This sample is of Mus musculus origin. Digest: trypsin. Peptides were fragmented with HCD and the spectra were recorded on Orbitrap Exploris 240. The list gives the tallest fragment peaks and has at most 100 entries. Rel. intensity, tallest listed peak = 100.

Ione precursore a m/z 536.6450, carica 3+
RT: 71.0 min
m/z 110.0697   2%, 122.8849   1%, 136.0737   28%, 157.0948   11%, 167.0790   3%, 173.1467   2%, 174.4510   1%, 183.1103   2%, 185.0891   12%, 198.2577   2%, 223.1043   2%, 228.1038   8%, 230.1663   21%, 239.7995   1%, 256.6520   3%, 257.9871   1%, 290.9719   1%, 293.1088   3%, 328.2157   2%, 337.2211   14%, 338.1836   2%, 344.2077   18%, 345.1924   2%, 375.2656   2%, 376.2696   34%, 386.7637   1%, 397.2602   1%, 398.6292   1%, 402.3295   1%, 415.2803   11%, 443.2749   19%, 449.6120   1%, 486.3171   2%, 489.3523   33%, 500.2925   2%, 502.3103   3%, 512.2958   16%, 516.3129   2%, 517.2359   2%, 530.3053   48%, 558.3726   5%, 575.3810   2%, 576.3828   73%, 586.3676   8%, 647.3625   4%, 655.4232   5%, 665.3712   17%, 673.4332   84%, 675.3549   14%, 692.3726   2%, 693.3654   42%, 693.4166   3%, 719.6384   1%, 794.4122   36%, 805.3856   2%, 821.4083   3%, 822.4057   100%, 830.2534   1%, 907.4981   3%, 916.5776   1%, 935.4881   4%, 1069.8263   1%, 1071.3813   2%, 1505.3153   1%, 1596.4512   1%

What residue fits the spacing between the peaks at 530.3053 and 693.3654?
That is a gap of 163.0601, so it matches tyrosine (Y) (residue mass 163.0633).

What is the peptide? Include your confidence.
#1 (tmt)-NVSYEIPSLK(tmt) - 99%

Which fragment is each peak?
822.4057  b(5)
673.4332  y(4)
576.3828  y(3)
530.3053  b(3)
693.3654  b(4)
794.4122  a(5)
376.2696  y(1)
489.3523  y(2)
136.0737  immonium Y
230.1663  cleaved tag
443.2749  b(2)
344.2077  b(1)
665.3712  a(4)
512.2958  b(3)-H2O
675.3549  b(4)-H2O
337.2211  y(4)^2
185.0891  int PS
415.2803  a(2)
157.0948  int PS-CO
558.3726  y(3)-H2O
655.4232  y(4)-H2O
935.4881  b(6)
907.4981  a(6)
293.1088  int YE
167.0790  int PS-H2O
502.3103  a(3)
805.3856  b(5)-NH3
328.2157  y(4)-H2O^2